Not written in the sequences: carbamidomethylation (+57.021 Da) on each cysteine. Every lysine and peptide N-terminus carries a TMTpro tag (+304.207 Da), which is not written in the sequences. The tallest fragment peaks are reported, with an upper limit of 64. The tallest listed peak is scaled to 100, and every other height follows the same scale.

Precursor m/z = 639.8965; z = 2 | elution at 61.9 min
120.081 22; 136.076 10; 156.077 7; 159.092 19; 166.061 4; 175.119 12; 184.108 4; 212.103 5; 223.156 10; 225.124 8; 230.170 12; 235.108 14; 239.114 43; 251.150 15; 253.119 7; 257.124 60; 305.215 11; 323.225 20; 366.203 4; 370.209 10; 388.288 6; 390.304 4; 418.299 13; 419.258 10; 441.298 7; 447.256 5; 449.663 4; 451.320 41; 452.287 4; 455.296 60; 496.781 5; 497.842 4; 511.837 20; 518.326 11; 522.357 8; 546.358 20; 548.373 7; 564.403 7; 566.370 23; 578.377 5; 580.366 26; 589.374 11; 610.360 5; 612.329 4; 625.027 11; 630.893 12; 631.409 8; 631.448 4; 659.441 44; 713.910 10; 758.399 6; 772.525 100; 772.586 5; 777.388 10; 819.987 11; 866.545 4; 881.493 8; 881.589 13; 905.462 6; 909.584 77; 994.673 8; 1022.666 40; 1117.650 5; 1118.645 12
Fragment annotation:
223.156: LH-CO internal
239.114: y2-H2O
251.150: LH internal
257.124: y2
305.215: tag ion
370.209: y3
390.304: a1
418.299: b1
455.296: b5 2+
511.837: b6 2+
546.358: b2
580.366: b7 2+
630.893: precursor-H2O 2+
631.448: a3
659.441: b3
772.525: b4
881.589: a5
909.584: b5
994.673: a6
1022.666: b6
Peptide matches:
1. LQILHIHT, probability 0.99
Error: +0.3 ppm; Share of listed intensity explained: 59%; Bonds covered: 7 of 7; Taxon: Mus musculus; Cleavage: one end was not made by the enzyme

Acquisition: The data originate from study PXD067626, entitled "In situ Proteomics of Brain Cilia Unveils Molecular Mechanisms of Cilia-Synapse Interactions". Organism(s): Mus musculus. Proteolysis: trypsin. Note that fragmentation was by HCD.